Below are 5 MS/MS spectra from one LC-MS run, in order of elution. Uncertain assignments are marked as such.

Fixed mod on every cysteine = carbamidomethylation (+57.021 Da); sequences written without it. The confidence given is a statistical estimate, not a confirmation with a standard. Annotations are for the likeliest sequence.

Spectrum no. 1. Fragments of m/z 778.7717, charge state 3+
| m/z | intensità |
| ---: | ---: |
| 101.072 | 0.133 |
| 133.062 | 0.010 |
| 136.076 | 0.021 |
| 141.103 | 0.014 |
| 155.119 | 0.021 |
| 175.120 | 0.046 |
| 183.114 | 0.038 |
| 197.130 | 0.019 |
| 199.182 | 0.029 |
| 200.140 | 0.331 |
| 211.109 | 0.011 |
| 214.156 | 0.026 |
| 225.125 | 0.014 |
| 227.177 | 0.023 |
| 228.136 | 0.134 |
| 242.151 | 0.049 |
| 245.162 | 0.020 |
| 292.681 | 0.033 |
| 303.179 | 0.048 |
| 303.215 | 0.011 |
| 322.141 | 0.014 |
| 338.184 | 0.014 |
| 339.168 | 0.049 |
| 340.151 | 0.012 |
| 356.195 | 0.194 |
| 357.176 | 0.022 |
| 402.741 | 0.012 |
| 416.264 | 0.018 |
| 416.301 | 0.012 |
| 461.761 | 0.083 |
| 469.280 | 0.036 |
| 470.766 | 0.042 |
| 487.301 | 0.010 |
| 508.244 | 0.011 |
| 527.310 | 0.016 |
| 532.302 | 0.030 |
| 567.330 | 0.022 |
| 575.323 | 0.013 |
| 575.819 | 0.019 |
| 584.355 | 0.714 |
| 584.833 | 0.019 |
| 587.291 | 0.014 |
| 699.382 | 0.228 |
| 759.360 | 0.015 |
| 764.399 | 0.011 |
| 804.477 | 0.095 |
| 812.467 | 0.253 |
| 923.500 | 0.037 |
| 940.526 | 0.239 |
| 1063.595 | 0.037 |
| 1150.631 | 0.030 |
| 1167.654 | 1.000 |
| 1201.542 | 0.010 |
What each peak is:
| m/z | ion |
|---|---|
| 175.120 | y1 +R |
| 303.179 | y2 +Q |
| 416.264 | y3 +I |
| 487.301 | y4 +A |
| 584.355 | y5 +P |
| 292.681 | y5++ |
| 699.382 | y6 +D |
| 812.467 | y7 +I |
| 940.526 | y8 +Q |
| 470.766 | y8++ |
| 527.310 | y9++ +L |
| 567.330 | y5-NH3 |
| 923.500 | y8-NH3 |
| 461.761 | y8-H2O++ |
| 575.323 | y10-H2O++ |
| 575.819 | y10-NH3++ |
| 183.114 | b2-H2O |
| 1167.654 | parent++ |
| 199.182 | LL-CO internal |
| 200.140 | LN-CO internal |
| 214.156 | LQ-CO internal |
| 227.177 | LL internal |
| 228.136 | LN internal |
| 242.151 | LQ internal |
| 356.195 | NLQ internal |
| 357.176 | QID internal |
| 469.280 | LNLQ internal |
| 101.072 | imm(Q) |
Proposed peptides:
- VTVN(deam)QSLLTPLNLQIDPAIQR [0.50]
- VTVNQ(deam)SLLTPLNLQIDPAIQR [0.35]
- VTVNQSLLTPLNLQIDPAIQR isolated at M+1 [0.05]
Observed mass: 2333.293 Da

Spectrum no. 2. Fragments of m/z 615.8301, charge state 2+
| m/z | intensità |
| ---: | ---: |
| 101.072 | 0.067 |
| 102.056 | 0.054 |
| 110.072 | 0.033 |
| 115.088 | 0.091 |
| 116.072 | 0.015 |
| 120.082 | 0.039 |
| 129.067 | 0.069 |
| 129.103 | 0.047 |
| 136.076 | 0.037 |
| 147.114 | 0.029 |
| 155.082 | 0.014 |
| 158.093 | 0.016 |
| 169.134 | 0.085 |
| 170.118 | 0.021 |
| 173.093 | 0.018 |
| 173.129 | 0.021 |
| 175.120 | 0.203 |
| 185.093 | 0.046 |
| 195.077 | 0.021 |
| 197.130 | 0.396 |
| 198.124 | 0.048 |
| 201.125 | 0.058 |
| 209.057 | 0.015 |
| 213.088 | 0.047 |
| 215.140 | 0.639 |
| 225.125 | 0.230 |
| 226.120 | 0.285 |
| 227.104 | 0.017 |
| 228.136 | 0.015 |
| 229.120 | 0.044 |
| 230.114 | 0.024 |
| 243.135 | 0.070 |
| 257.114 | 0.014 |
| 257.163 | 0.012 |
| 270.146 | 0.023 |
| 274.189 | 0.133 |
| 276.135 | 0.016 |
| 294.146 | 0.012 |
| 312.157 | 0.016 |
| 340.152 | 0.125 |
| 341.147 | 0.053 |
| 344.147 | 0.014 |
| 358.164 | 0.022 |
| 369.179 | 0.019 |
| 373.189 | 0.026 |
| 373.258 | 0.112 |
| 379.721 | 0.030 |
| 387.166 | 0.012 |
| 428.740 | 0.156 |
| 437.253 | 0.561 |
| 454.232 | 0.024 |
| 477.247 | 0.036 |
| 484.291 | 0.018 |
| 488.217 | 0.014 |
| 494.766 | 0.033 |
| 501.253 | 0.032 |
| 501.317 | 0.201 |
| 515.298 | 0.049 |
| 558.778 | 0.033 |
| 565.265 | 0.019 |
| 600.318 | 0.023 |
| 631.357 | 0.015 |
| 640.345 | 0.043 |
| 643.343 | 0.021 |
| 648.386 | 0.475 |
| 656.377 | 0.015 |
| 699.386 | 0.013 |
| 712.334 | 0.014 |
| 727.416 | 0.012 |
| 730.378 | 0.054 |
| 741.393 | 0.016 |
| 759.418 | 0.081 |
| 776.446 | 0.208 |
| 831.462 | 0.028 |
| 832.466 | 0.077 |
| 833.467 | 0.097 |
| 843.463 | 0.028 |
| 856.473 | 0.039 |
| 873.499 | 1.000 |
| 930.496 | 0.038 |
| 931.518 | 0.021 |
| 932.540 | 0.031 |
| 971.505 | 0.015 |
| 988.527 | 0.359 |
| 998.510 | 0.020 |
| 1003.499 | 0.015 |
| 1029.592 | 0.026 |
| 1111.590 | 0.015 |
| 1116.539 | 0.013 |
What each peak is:
| m/z | ion |
|---|---|
| 175.120 | y1 +R |
| 274.189 | y2 +V |
| 373.258 | y3 +V |
| 501.317 | y4 +Q |
| 648.386 | y5 +F |
| 776.446 | y6 +Q |
| 873.499 | y7 +P |
| 437.253 | y7++ |
| 988.527 | y8 +D |
| 494.766 | y8++ |
| 243.135 | b2 +EI |
| 358.164 | b3 +D |
| 158.093 | y1-NH3 |
| 257.163 | y2-NH3 |
| 484.291 | y4-NH3 |
| 631.357 | y5-NH3 |
| 759.418 | y6-NH3 |
| 856.473 | y7-NH3 |
| 428.740 | y7-NH3++ |
| 971.505 | y8-NH3 |
| 225.125 | b2-H2O |
| 340.152 | b3-H2O |
| 565.265 | b5-H2O |
| 712.334 | b6-H2O |
| 102.056 | a1 |
| 215.140 | a2 |
| 185.093 | DP-CO internal |
| 198.124 | PQ-CO internal |
| 201.125 | ID-CO internal |
| 213.088 | DP internal |
| 226.120 | PQ internal |
| 228.136 | QV internal |
| 229.120 | ID internal |
| 276.135 | QF internal |
| 341.147 | DPQ internal |
| 373.189 | PQF internal |
| 454.232 | IDPQ internal |
| 488.217 | DPQF internal |
| 600.318 | PQFQV internal |
| 699.386 | PQFQVV internal |
| 101.072 | imm(Q) |
| 120.082 | imm(F) |
Proposed peptides:
- EIDPQFQVVR [0.99]
Modifications: none | Molecular formula: C55H87N15O17 | Share of listed intensity explained: 76% | Observed mass: 1229.646 Da | Residues the ladder does not order: E1-I2

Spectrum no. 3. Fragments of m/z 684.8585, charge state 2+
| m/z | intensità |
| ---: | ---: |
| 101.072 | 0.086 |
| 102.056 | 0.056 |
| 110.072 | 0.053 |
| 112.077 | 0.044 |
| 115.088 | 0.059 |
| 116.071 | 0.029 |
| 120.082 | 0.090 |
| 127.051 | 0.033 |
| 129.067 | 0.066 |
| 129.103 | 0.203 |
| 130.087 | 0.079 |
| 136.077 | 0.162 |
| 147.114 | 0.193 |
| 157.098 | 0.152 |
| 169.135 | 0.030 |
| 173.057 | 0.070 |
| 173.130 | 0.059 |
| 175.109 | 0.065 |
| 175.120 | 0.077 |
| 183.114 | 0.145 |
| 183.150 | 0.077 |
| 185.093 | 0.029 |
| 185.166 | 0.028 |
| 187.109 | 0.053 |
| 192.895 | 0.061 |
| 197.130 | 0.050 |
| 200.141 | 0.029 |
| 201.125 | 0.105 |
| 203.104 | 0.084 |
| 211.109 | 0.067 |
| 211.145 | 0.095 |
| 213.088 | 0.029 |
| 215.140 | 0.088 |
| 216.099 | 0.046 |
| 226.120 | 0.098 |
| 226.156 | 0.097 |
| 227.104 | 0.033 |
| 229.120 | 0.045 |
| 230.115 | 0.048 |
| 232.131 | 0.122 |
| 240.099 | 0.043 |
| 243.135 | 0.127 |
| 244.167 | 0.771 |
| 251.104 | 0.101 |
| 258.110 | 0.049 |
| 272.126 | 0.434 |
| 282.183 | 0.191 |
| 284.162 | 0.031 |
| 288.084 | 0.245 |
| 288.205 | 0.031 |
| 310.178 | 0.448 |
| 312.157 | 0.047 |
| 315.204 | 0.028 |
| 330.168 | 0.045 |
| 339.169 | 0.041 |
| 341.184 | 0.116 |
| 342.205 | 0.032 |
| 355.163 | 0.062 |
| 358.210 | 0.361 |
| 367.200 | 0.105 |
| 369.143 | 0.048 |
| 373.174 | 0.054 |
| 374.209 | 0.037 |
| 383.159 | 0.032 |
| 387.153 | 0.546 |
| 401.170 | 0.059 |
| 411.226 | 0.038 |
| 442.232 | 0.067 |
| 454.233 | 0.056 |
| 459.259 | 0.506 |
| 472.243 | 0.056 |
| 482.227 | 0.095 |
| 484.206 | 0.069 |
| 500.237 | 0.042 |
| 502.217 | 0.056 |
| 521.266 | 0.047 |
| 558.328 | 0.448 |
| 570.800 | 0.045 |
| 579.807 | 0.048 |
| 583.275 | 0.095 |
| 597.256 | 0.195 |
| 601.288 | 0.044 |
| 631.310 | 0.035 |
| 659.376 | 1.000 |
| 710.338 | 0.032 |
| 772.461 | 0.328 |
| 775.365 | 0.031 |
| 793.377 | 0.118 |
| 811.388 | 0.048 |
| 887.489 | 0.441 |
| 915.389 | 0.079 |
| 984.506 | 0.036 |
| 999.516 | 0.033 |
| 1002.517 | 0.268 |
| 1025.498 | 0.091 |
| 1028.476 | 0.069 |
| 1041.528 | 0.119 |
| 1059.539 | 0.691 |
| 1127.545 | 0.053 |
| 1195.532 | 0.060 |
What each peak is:
| m/z | ion |
|---|---|
| 147.114 | y1 +K |
| 244.167 | y2 +P |
| 358.210 | y3 +N |
| 459.259 | y4 +T |
| 558.328 | y5 +V |
| 659.376 | y6 +T |
| 772.461 | y7 +L |
| 887.489 | y8 +D |
| 1002.517 | y9 +D |
| 1059.539 | y10 +G |
| 579.807 | y11++ +V |
| 211.109 | b2 +(pyro)-QV |
| 310.178 | b3 +V |
| 367.200 | b4 +G |
| 482.227 | b5 +D |
| 597.256 | b6 +D |
| 710.338 | b7 +L |
| 811.388 | b8 +T |
| 129.103 | y1-H2O |
| 130.087 | y1-NH3 |
| 226.156 | y2-H2O |
| 341.184 | y3-NH3 |
| 442.232 | y4-NH3 |
| 984.506 | y9-H2O |
| 1041.528 | y10-H2O |
| 521.266 | y10-H2O++ |
| 570.800 | y11-H2O++ |
| 793.377 | b8-H2O |
| 183.114 | a2 |
| 282.183 | a3 |
| 454.233 | a5 |
| 157.098 | VG internal |
| 173.057 | GD internal |
| 173.130 | TV-CO internal |
| 197.130 | LT-H2O internal |
| 201.125 | TV internal |
| 215.140 | LT internal |
| 216.099 | TN internal |
| 229.120 | DL internal |
| 272.126 | VGD internal |
| 288.084 | GDD internal |
| 312.157 | DLT-H2O internal |
| 330.168 | DLT internal |
| 387.153 | VGDD internal |
| 401.170 | GDDL internal |
| 101.072 | imm(Q) |
Proposed peptides:
- (pyro)-QVVGDDLTVTNPK [0.99]
Modifications: cyclisation to pyroglutamate on the N-terminus | Molecular formula: C59H97N15O22 | Share of listed intensity explained: 75% | Observed mass: 1367.702 Da | Residues the ladder does not order: Q1-V2

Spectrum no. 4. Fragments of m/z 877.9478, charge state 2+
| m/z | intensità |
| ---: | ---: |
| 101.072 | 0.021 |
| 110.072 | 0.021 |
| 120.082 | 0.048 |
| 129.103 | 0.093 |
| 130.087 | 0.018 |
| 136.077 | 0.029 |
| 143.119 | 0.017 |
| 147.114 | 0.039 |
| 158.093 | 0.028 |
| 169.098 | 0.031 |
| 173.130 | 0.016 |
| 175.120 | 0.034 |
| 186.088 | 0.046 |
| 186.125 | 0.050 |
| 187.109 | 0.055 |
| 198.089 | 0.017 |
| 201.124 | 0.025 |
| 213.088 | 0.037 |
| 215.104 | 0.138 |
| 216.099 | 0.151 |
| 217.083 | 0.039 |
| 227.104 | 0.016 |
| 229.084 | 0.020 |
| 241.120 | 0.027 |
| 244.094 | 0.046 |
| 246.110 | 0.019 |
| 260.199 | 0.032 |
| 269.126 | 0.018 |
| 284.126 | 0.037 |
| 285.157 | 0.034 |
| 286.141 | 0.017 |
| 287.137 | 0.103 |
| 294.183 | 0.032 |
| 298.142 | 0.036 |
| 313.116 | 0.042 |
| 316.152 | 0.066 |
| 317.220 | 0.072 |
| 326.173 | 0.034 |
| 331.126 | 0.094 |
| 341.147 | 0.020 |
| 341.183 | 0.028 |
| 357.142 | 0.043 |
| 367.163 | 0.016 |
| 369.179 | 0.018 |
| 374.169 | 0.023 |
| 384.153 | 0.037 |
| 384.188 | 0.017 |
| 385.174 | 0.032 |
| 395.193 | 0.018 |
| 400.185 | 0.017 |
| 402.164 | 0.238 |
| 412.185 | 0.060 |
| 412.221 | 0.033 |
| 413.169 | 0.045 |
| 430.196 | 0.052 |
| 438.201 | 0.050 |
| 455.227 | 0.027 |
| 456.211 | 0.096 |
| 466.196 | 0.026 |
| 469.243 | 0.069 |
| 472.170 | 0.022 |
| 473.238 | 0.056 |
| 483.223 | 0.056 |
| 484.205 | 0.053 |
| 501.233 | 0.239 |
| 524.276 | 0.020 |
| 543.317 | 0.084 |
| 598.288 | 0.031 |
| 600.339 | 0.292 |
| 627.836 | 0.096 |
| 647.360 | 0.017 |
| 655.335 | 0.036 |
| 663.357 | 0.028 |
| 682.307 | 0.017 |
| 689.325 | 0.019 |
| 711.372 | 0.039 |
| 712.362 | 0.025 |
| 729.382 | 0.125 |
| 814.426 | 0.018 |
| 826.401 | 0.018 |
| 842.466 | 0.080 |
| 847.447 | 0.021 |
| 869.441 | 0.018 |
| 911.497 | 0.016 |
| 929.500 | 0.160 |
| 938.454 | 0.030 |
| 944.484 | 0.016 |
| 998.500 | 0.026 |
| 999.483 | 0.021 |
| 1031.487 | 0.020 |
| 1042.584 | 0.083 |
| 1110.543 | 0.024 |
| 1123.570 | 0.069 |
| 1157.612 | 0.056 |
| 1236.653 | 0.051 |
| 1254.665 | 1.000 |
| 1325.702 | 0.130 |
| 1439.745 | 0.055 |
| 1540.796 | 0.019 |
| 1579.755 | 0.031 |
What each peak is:
| m/z | ion |
|---|---|
| 260.199 | y2 +KL |
| 317.220 | y3 +G |
| 543.317 | y5 +PE |
| 600.339 | y6 +G |
| 729.382 | y7 +E |
| 842.466 | y8 +L |
| 929.500 | y9 +S |
| 1042.584 | y10 +L |
| 1157.612 | y11 +D |
| 1254.665 | y12 +P |
| 627.836 | y12++ |
| 1325.702 | y13 +A |
| 663.357 | y13++ |
| 1439.745 | y14 +N |
| 1540.796 | y15 +T |
| 215.104 | b2 +VD |
| 316.152 | b3 +T |
| 430.196 | b4 +N |
| 501.233 | b5 +A |
| 598.288 | b6 +P |
| 826.401 | b8 +DL |
| 711.372 | y7-H2O |
| 712.362 | y7-NH3 |
| 911.497 | y9-H2O |
| 1236.653 | y12-H2O |
| 298.142 | b3-H2O |
| 412.185 | b4-H2O |
| 413.169 | b4-NH3 |
| 483.223 | b5-H2O |
| 484.205 | b5-NH3 |
| 187.109 | a2 |
| 473.238 | a5 |
| 869.441 | parent-NH3++ |
| 158.093 | NA-CO internal |
| 169.098 | AP internal |
| 173.130 | LS-CO internal |
| 186.088 | NA internal |
| 186.125 | GK internal |
| 198.089 | TN-H2O internal |
| 201.124 | LS internal |
| 213.088 | PD internal |
| 216.099 | TN internal |
| 217.083 | DT internal |
| 227.104 | PE internal |
| 269.126 | TNA-H2O internal |
| 284.126 | APD internal |
| 287.137 | TNA internal |
| 313.116 | DTN-H2O internal |
| 326.173 | PDL internal |
| 331.126 | DTN internal |
| 341.147 | GPEG internal |
| 384.188 | TNAP internal |
| 402.164 | DTNA internal |
| 412.221 | PEGK internal |
| 655.335 | PDLSLE internal |
Proposed peptides:
- VDTNAPDLSLEGPEGKL [0.99]
Modifications: none | Molecular formula: C75H123N19O29 | Share of listed intensity explained: 76% | Observed mass: 1753.881 Da | Residues the ladder does not order: V1-D2, P13-E14, K16-L17

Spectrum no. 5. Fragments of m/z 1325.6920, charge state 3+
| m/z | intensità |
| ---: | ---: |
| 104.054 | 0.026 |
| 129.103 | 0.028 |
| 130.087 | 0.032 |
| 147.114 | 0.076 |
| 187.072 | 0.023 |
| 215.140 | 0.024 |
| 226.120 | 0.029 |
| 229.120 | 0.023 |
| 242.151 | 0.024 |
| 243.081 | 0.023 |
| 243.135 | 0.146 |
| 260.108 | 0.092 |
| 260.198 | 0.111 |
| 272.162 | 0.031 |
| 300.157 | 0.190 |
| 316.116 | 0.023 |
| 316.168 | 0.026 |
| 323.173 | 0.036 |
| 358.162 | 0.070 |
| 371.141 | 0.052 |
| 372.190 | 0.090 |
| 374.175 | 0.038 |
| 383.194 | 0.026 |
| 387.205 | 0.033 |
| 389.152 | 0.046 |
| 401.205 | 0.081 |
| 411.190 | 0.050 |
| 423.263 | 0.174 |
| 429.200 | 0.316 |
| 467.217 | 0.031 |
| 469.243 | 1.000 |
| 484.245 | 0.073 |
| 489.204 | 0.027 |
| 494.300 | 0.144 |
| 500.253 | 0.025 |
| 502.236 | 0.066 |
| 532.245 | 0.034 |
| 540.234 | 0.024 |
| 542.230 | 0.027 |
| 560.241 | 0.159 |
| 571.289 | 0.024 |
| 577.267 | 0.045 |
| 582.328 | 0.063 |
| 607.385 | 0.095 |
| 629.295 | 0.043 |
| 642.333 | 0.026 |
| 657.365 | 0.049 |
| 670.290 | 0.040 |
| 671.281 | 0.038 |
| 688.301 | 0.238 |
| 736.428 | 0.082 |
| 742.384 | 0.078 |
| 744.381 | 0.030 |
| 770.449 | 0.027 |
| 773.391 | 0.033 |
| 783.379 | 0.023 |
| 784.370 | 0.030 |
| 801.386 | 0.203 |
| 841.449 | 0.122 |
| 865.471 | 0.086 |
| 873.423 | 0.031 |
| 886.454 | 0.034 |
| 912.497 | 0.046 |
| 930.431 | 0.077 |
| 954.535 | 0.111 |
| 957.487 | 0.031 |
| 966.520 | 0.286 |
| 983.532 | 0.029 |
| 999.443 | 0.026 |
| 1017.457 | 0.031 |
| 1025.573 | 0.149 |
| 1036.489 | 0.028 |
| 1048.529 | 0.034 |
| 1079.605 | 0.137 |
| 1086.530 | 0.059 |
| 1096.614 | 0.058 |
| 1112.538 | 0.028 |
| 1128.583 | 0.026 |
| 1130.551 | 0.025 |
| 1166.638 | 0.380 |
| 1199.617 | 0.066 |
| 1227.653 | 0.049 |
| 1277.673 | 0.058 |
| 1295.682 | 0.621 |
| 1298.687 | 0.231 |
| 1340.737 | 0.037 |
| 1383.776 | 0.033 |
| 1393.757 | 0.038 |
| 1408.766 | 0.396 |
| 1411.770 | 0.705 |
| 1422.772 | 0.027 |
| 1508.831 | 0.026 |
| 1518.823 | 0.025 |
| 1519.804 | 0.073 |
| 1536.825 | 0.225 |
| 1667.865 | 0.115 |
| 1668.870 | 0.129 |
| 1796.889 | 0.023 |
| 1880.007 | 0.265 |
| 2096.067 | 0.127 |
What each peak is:
| m/z | ion |
|---|---|
| 147.114 | y1 +K |
| 260.198 | y2 +L |
| 423.263 | y3 +Y |
| 494.300 | y4 +A |
| 607.385 | y5 +L |
| 736.428 | y6 +E |
| 865.471 | y7 +E |
| 966.520 | y8 +T |
| 1079.605 | y9 +L |
| 1166.638 | y10 +S |
| 1295.682 | y11 +E |
| 1408.766 | y12 +I |
| 1536.825 | y13 +Q |
| 1667.865 | y14 +M |
| 2096.067 | y18 |
| 1048.529 | y18++ |
| 1340.737 | b23++ |
| 129.103 | y1-H2O |
| 130.087 | y1-NH3 |
| 1277.673 | y11-H2O |
| 1518.823 | y13-H2O |
| 243.135 | a2 |
| 300.157 | ADL internal |
| 358.162 | LDE internal |
| 371.141 | EMQ-H2O internal |
| 374.175 | LEM internal |
| 389.152 | EMQ internal |
| 429.200 | ADLE internal |
| 489.204 | DLEM internal |
| 502.236 | LEMQ internal |
| 104.054 | imm(M) |
| 1668.870 | y14 isotope |
Proposed peptides:
- (ac)-DINGLRRVLDELTLTKADLEMQIESLTEELAYLK [0.90]
Modifications: acetylation on the N-terminus | Molecular formula: C174H292N44O59S | Share of listed intensity explained: 45% | Observed mass: 3974.054 Da | Residues the ladder does not order: D1-K16, A17-E20

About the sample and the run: Organism(s): Homo sapiens. Conditions of this sample: material: saliva; clinical group: healthy; fraction: 2. Dissociation method: HCD.